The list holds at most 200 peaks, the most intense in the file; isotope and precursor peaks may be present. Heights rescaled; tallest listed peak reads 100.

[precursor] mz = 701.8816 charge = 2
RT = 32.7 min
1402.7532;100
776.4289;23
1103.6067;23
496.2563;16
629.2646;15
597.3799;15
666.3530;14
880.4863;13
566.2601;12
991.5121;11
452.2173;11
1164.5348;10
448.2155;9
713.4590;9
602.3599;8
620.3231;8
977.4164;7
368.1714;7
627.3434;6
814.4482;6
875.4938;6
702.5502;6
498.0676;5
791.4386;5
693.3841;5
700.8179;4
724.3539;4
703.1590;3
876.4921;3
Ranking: {"AEVIDVSKLTGDR": "90%"}
Modifications: none; Formula: C59H103N17O22; Theoretical neutral mass: 1401.7464 Da; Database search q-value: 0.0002; Protein match: Transcription elongation factor GreA (greA, Q57C09); Residues: 72-84; Species: Brucella abortus; Precursor neutral mass: 1401.749 Da; Order not fixed by the main ion series: E2-V3, I4-D5, S7-L9, T10-R13
Fragment assignments:
| m/z | ion |
|---|---|
| 448.2155 | y4 |
| 776.4289 | y7 |
| 875.4938 | y8 |
| 1103.6067 | y10 |
| 666.3530 | y12(2+) |
| 627.3434 | b6 |
| 1402.7532 | prec |
| 876.4921 | y8 M+1 |

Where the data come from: The sample under study is from Brucella abortus. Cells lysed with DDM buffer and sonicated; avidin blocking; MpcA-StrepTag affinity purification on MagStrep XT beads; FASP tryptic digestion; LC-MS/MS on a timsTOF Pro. The sample: material: cell lysate; extract: Strep-tag affinity pull-down of MpcA (MagStrep XT beads). The protease here was trypsin. The instrument used was timsTOF Pro.